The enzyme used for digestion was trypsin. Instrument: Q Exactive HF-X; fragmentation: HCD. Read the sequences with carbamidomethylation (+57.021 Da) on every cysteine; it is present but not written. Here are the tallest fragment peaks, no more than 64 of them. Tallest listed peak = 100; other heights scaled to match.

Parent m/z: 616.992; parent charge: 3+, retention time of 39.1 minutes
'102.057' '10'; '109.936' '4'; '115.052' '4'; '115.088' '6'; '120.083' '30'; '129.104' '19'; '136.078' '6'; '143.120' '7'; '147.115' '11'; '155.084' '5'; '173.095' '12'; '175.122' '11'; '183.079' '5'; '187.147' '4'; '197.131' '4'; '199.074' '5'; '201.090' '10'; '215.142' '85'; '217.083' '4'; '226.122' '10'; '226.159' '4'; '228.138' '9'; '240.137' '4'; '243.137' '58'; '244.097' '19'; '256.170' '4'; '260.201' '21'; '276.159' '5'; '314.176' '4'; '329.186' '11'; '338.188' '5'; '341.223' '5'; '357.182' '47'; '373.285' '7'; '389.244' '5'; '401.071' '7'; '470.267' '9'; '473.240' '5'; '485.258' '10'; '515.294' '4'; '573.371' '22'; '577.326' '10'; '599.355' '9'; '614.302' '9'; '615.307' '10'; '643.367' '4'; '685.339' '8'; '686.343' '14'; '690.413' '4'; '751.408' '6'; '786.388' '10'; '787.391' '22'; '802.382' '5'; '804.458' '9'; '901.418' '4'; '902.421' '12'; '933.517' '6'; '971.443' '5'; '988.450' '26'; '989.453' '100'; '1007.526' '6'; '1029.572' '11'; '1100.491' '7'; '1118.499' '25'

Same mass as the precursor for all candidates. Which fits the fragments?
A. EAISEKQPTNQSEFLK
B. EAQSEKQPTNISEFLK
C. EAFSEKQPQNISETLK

It's C: EAFSEKQPQNISETLK.

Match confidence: 98%
Fragment ions: [(102.057, "a1"), (120.083, "Imm-F"), (129.104, "y1-H2O"), (147.115, "y1"), (173.095, "a2"), (183.079, "b2-H2O"), (201.090, "b2"), (260.201, "y2"), (515.294, "y9++"), (577.326, "y5"), (643.367, "y11++"), (690.413, "y6"), (751.408, "y13++"), (786.388, "b14-H2O++"), (802.382, "b7-H2O"), (804.458, "y7"), (1029.572, "y9")]
Likely interfering peptide: IESDTAEFYR (2+), giving y1 175.122, b2 243.137, y2 338.188, y3 485.258, y4 614.302, y5 685.339, y7 901.418, y8 988.450